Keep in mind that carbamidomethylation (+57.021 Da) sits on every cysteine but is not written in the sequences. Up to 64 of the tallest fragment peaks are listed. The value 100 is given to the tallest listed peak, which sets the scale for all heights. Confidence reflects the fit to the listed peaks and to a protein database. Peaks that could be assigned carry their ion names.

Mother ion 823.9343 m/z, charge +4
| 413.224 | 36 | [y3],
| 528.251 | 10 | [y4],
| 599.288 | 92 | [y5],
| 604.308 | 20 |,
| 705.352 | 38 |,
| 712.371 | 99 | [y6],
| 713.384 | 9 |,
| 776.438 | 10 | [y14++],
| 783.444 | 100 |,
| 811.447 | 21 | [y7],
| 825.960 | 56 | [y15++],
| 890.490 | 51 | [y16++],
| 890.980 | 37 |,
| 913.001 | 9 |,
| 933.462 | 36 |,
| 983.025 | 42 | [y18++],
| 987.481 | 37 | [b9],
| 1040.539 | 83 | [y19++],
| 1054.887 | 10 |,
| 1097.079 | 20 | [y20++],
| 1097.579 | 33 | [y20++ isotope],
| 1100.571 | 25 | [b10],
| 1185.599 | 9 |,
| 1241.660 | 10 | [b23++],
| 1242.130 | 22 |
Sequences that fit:
1. MAEEGEKLVLLDGQEVALRADTLVIADHTR (90%)
Mods: none | Calculated mass: 3291.7133 Da | Error: -1.6 ppm | Share of listed intensity explained: 68% | Backbone bonds with an ion: 12 of 29 | Protein: Phenylalanine--tRNA ligase beta subunit (pheT, Q88K22) | Taxon: Pseudomonas putida | Order not shown by the fragments: M1-V9, G13-Q14, A17-L23, H28-R30

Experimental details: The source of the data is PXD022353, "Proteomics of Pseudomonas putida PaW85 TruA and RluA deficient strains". Sample species: Pseudomonas putida KT2440. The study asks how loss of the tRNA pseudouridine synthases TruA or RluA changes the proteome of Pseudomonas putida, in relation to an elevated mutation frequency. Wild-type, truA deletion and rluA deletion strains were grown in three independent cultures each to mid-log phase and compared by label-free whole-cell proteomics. Sample details: strain: PaW85 (KT2440 isogenic); material: whole cells; genotype: truA deletion; medium: M9 glucose + casamino acids; time: mid-log phase. Enzyme used for proteolysis: trypsin. MS used: LTQ Orbitrap XL.